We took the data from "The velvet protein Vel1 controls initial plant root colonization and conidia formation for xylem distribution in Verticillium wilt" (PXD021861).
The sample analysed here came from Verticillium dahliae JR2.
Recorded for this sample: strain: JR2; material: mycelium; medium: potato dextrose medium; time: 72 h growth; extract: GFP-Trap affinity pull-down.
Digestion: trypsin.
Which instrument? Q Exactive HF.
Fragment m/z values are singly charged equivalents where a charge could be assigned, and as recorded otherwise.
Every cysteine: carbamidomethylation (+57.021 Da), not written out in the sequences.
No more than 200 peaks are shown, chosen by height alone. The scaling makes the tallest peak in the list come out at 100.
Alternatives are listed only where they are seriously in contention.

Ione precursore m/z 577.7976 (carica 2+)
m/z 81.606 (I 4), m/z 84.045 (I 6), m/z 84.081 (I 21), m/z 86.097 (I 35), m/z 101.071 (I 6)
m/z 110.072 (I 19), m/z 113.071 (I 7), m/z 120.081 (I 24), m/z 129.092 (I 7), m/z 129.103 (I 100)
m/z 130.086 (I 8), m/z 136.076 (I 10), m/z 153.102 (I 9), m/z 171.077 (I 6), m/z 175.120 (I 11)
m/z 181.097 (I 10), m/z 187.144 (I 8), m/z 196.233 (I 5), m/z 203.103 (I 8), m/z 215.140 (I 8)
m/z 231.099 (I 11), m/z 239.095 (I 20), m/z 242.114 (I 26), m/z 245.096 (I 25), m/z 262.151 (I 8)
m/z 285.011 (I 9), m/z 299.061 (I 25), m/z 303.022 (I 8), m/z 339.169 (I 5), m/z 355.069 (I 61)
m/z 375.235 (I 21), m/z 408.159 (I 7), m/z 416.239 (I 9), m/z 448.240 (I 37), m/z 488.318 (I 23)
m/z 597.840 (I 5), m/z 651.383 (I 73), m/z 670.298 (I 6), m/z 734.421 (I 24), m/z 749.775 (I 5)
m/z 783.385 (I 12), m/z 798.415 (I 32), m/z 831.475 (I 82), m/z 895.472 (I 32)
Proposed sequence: ASTPM(ox)YLLSR
ID confidence: 99%
Modified residues: oxidation on M5 | Calculated mass: 1153.5801 Da | Precursor error: +0.4 ppm | Matched intensity: 50% | Bond coverage: 7 of 9 | Order not shown by the fragments: A1-T3
Fragment ions:
175.120 → y1+
262.151 → y2+
375.235 → y3+
488.318 → y4+
651.383 → y5+
798.415 → y6+
895.472 → y7+
448.240 → y7++
734.421 → y6-CH4SO+
831.475 → y7-CH4SO+
416.239 → y7-CH4SO++
242.114 → b3-H2O+
339.169 → b4-H2O+
408.159 → internal PM(ox)Y
86.097 → Imm-L/I
136.076 → Imm-Y